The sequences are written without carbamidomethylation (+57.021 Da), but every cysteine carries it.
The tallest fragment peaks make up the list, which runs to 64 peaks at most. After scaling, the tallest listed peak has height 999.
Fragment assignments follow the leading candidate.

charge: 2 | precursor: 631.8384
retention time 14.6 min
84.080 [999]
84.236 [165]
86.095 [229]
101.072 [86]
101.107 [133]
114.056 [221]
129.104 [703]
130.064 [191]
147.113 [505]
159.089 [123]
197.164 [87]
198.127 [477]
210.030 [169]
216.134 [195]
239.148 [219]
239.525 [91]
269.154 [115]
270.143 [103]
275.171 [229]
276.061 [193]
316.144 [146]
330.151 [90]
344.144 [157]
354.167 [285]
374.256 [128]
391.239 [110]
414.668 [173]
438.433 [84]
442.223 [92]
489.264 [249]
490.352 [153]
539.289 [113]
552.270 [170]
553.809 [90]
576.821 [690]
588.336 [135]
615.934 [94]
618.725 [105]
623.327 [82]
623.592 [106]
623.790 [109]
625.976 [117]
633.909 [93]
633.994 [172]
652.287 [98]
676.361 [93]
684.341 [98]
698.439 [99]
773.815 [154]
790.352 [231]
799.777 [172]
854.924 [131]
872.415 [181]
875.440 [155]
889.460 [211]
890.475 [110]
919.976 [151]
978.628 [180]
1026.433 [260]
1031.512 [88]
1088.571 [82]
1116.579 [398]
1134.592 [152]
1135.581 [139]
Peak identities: 84.080 Imm-K-NH3, 129.104 y1-H2O+, 147.113 y1+, 198.127 b2-H2O+, 1116.579 b10+, 489.264 y4+, 86.095 Imm-L/I, 275.171 y2+, 216.134 b2+, 872.415 b8-NH3+, 1134.592 y10+, 588.336 b6+, 101.107 a1+, 159.089 Imm-W, 270.143 b3-NH3+, 101.072 Imm-Q, 623.327 precursor-NH3++, 1088.571 a10+
ID: KSASTLWDVQK - 99%
Modifications: none
Chemical formula: C56H91N15O18
Cleavages seen: 6 of 10
Protein match: L-lactate dehydrogenase (LDHC, A0A5F5PIH4)
Location: 318-328
Protein's organism: Equus caballus
Order not fixed by the main ion series: A3-L6, D8-V9

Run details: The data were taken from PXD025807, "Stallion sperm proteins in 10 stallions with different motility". Taxon: Equus caballus. The sample: material: spermatozoa; method: reversed-phase UHPLC, positive ESI, Q-TOF, auto MS/MS, label-free. For digestion, trypsin was used. Ion dissociation was performed by CID.